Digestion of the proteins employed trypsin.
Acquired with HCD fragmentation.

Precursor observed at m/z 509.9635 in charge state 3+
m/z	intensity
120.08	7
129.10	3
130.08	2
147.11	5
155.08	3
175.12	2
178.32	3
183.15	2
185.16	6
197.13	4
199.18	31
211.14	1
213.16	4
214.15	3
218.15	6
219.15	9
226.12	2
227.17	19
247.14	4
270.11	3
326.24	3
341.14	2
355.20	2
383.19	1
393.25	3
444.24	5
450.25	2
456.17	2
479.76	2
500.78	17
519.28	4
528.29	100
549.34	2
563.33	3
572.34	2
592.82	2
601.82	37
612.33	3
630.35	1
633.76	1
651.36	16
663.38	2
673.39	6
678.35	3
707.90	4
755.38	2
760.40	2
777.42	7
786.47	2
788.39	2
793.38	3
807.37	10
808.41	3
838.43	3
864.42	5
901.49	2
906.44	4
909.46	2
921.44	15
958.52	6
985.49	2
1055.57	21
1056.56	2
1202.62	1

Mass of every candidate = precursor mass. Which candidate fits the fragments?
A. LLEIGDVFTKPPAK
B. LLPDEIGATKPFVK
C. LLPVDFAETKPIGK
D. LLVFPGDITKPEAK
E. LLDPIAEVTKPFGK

Option D. Matches (b and y ions) = 5 for A, 6 for B, 4 for C, 16 for D and 4 for E.

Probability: 0.99
Fragment assignments:
528.29 y10²⁺
601.82 y11²⁺
199.18 a2
1055.57 y10
227.17 b2
651.36 y12²⁺
219.15 int(VF-CO)
120.08 immonium F
218.15 y2
958.52 y9
673.39 y6
185.16 int(LV-CO)
444.24 y4
147.11 y1
707.90 y13²⁺
519.28 y10-H2O²⁺
247.14 int(VF)
213.16 int(LV)
326.24 b3
155.08 int(PG)
129.10 y1-H2O
270.11 int(PGD)
612.33 int(PGDITK)
479.76 y9²⁺
786.47 y7
592.82 y11-H2O²⁺
901.49 y8
355.20 int(KPE)
572.34 y5
130.08 y1-NH3
383.19 int(PGDI)